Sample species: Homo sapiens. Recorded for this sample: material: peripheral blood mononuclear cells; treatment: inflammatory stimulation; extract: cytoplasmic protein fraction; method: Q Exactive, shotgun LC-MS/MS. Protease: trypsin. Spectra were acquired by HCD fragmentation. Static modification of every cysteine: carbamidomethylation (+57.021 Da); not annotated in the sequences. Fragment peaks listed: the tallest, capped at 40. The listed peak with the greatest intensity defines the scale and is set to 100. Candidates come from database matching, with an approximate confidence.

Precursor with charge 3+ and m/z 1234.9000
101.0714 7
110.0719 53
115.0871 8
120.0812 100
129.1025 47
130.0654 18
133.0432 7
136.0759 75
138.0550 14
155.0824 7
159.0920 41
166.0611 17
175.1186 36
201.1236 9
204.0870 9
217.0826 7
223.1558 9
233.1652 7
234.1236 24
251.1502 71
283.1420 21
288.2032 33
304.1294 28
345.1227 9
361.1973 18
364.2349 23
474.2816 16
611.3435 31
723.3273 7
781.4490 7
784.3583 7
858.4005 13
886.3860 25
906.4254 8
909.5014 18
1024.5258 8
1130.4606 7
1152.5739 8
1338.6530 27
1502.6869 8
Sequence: LHLDEDYPCSLVGNWNTWYGEQDQAVHLWR at M+1
Certainty: fair
Lower-ranked matches: LHLDEDYPCSLVGNWN(+0.98)TWYGEQDQAVHLWR (speculative); LHLDEDYPCSLVGN(+0.98)WNTWYGEQDQAVHLWR (speculative)
Neutral mass: 3701.678 Da (M+1 peak)
Fragment assignments (top candidate): Imm-Q at 101.0714, Imm-H at 110.0719, Imm-C(cam) at 133.0432, Imm-Y at 136.0759, Imm-W at 159.0920, y(1)+ at 175.1186, internal SL at 201.1236, a(2)+ at 223.1558, b(2)+ at 251.1502, internal PCS at 345.1227, y(2)+ at 361.1973, b(3)+ at 364.2349, y(3)+ at 474.2816, y(4)+ at 611.3435, b(6)+ at 723.3273, y(6)+ at 781.4490, a(7)+ at 858.4005, b(7)+ at 886.3860, y(7)+ at 909.5014, y(8)+ at 1024.5258, y(9)+ at 1152.5739, y(11)+ at 1338.6530